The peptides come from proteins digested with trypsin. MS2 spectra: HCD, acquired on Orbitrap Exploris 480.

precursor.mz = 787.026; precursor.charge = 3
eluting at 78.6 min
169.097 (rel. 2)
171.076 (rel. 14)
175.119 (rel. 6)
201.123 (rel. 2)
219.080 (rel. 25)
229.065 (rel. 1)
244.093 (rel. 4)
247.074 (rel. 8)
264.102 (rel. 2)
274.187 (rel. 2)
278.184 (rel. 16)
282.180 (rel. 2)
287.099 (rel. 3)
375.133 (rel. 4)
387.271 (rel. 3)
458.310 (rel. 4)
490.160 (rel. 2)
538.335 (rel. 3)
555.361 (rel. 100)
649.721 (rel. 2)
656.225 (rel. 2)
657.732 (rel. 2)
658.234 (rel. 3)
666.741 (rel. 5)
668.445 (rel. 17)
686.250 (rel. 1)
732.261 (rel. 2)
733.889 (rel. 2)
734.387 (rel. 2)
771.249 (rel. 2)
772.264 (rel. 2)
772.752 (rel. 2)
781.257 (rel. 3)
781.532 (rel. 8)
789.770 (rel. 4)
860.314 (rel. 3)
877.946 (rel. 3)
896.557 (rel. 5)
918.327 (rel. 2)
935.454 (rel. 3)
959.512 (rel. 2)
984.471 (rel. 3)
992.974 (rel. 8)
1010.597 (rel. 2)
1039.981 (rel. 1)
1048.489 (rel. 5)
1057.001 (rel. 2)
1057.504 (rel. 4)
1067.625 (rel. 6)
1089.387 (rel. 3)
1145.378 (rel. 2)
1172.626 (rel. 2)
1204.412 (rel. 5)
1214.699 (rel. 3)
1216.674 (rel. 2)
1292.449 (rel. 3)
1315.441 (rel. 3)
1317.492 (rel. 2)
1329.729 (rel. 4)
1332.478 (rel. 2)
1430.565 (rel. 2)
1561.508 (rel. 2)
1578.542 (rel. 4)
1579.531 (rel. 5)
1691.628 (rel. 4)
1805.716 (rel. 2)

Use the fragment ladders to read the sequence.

Precursor m/z 787.026 at 3+ works out to 2358.056 Da neutral mass.

y series | from C-terminus | start H2O + H+ (19.018):
y1 175.119: +156.101 = R
y2 274.187: +99.068 = V
y3 387.271: +113.084 = L/I
y4 458.310: +71.039 = A
y5 555.361: +97.051 = P
y6 668.445: +113.084 = L/I
y7 781.532: +113.087 = L/I
y8 896.557: +115.025 = D
y9 1010.597: +114.040 = N
y10 1067.625: +57.028 = G
y11 1214.699: +147.074 = F
y12 1329.729: +115.030 = D
Taking the last y ion from MH+ leaves 1029.33 = residues not identified by this step

Stepping through the b ions from the N-terminus, beginning from a proton (1.007):
b2 247.074: +246.067 = a gap that could be D + M
b3 375.133: +128.059 = Q
b4 490.160: +115.027 = D
b(n) 1145.378: +655.218 = residues not identified by this step
b(n) 1292.449: +147.071 = F
b(n) 1578.542: +286.093 = residues not identified by this step
b(n) 1691.628: +113.086 = L/I

Across the two ladders, b 490.160 to the complement of y 1329.729: 540.18 = residues not identified by this step

The steps fix [gap 246.067]QD[gap 540.18]DFGNDLLPALVR, where a mass stands for residues that they leave open. Mass does not tell L from I, so L stands for either.

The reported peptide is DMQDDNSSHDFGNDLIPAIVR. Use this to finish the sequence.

246.067 = DM (calculated 246.067)
540.18 = DNSSH (calculated 540.193)
Whole peptide: calculated 2358.055 Da, measured 2358.056.

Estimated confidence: 99%
Ion assignments:
169.097  int(PA)
175.119  y1
219.080  a2
229.065  b2-H2O
244.093  int(QD)
247.074  b2
274.187  y2
278.184  y5^2+
282.180  int(IPA)
287.099  int(GND)
375.133  b3
387.271  y3
458.310  y4
490.160  b4
538.335  y5-NH3
555.361  y5
668.445  y6
732.261  b13^2+
733.889  y13^2+
734.387  y13^2+ isotope
781.257  b14-NH3^2+
781.532  y7
789.770  b14^2+
877.946  y16^2+
896.557  y8
935.454  y17^2+
992.974  y18^2+
1010.597  y9
1048.489  y19-NH3^2+
1057.001  y19^2+
1057.504  y19^2+ isotope
1067.625  y10
1145.378  b10
1214.699  y11
1292.449  b11
1329.729  y12
1561.508  b14-NH3
1578.542  b14
1579.531  b14 isotope
1691.628  b15